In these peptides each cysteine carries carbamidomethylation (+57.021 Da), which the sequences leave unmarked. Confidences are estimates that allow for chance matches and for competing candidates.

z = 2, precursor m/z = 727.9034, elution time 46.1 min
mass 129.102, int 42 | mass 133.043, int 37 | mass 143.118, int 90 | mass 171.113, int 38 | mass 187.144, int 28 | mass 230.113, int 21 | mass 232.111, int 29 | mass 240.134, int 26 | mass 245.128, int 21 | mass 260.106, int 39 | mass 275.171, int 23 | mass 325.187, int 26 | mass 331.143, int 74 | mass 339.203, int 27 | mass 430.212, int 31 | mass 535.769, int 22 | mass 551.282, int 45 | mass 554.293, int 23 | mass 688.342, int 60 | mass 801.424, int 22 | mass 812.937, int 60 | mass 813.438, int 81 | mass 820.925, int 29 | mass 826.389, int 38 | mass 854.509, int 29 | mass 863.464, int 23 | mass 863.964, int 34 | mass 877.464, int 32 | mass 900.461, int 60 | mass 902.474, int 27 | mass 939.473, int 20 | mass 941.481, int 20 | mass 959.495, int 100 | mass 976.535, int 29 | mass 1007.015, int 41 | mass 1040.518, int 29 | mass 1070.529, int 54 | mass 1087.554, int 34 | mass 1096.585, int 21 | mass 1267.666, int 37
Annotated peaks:
  275.17 y3 +AGK
  854.51 y9
  688.34 b6
  939.47 b9 +GPP
  129.10 y1-H2O
Peptide: EMLNISGPPLKAGK
Certainty: 90%
Not ruled out: none found
PTMs: none; Chemical formula: C64H111N17O19S; Precursor error: -2.8 ppm; Intensity explained: 11%; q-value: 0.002; From protein: Cytosol aminopeptidase (Lap3, Q9CPY7); Species: Mus musculus; Precursor neutral mass: 1453.792 Da; Residues the ladder does not order: E1-I5, G7-P9, L10-K11, A12-K14

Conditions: Organism of origin: Mus musculus. Recorded for this sample: material: kidney; time: adult; extract: 80S ribosome (monosome) proteins. Proteolytic enzyme: trypsin. Fragmentation was carried out by HCD, with Orbitrap Fusion Lumos as the instrument.